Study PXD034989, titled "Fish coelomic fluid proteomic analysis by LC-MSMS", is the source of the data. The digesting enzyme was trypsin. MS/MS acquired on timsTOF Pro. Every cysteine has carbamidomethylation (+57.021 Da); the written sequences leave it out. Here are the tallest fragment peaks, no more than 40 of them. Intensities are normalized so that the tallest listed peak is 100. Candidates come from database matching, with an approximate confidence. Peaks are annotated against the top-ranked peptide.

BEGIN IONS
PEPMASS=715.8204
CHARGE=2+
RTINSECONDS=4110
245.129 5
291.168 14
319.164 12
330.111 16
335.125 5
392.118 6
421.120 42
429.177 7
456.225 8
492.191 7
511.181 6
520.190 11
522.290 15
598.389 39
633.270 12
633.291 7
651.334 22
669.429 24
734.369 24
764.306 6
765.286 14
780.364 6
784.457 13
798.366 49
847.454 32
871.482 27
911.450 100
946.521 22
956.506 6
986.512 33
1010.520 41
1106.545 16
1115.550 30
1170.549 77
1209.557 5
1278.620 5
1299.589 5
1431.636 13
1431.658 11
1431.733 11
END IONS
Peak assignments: [(522.290, "y4"), (651.334, "y5"), (798.366, "y6"), (911.450, "y7"), (456.225, "y7++"), (1010.520, "y8"), (1170.549, "y9"), (1299.589, "y10"), (421.120, "b3"), (520.190, "b4"), (633.270, "b5"), (734.369, "y6-CH4SO"), (780.364, "y6-H2O"), (847.454, "y7-CH4SO"), (946.521, "y8-CH4SO"), (1106.545, "y9-CH4SO"), (492.191, "a4")]
Best hit: MECVLM[Oxidation]EDFLK
Confidence: 0.99
Lower-ranked matches: none found
Modified residues: oxidation on M6
Formula: C61H99N13O20S3
Theoretical neutral mass: 1429.6291 Da
Precursor error: -2.0 ppm
Intensity explained: 61%
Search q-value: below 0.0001
Neutral mass: 1429.626 Da
Order not fixed by the main ion series: D8-K11